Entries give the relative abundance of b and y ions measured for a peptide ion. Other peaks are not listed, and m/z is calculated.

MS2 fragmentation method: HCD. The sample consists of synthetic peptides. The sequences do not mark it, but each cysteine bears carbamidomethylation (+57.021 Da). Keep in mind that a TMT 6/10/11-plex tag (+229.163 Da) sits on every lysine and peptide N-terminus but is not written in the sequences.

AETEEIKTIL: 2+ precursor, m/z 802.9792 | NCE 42
[
245.186: 0.020 y2;
301.207: 0.670 b1;
430.250: 0.710 b2;
531.298: 0.280 b3;
630.366: 0.340 b7^2+;
660.340: 0.480 b4;
680.890: 0.180 b8^2+;
703.492: 0.270 y4;
737.432: 0.040 b9^2+;
789.383: 1.000 b5;
816.576: 0.100 y5;
902.467: 0.340 b6;
945.618: 0.060 y6;
1175.708: 0.070 y8;
1304.751: 0.030 y9
]

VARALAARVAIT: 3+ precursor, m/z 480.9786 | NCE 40
[
120.066: 0.625 y1;
233.150: 0.167 y2;
278.692: 1.000 b3^2+;
314.211: 0.083 b4^2+;
329.239: 0.500 b1;
370.753: 0.167 b5^2+;
400.276: 0.459 b2;
406.271: 0.542 b6^2+;
441.790: 0.459 b7^2+;
519.840: 0.125 b8^2+;
556.849: 0.167 y11^2+;
559.356: 0.083 y5;
569.375: 0.292 b9^2+;
604.893: 0.125 b10^2+;
630.393: 0.292 y6;
701.430: 0.584 y7;
814.515: 0.334 y8;
882.572: 0.083 b7;
885.552: 0.459 y9
]

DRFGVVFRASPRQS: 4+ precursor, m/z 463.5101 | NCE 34
[
106.050: 0.206 y1;
234.108: 0.052 y2;
244.135: 0.113 y4^2+;
251.153: 0.526 b2^2+;
287.651: 0.052 y5^2+;
324.687: 0.041 b3^2+;
345.197: 0.619 b1;
353.198: 0.082 b4^2+;
390.210: 0.052 y3;
401.220: 0.072 y7^2+;
402.732: 0.320 b5^2+;
402.903: 0.433 b8^3+;
426.582: 0.134 b9^3+;
452.266: 0.804 b6^2+;
455.593: 0.680 b10^3+;
474.754: 0.340 y8^2+;
487.262: 0.639 y4;
487.944: 0.124 b11^3+;
502.948: 0.392 y13^3+;
524.288: 1.000 y9^2+;
525.800: 0.289 b7^2+;
539.977: 0.340 b12^3+;
573.823: 0.340 y10^2+;
574.294: 0.423 y5;
602.333: 0.711 y11^2+;
603.851: 0.062 b8^2+;
645.331: 0.402 y6;
675.867: 0.361 y12^2+;
801.433: 0.062 y7;
804.457: 0.052 b5
]

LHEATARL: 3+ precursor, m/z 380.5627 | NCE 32
[
132.102: 0.030 y1;
230.648: 0.030 y4^2+;
240.660: 0.590 b2^2+;
288.203: 0.060 y2;
305.182: 0.310 b3^2+;
340.700: 0.100 b4^2+;
343.254: 1.000 b1;
359.240: 0.210 y3;
399.217: 0.080 y7^2+;
460.288: 0.460 y4;
480.313: 0.700 b2;
531.325: 0.580 y5;
609.356: 0.050 b3;
660.367: 0.310 y6
]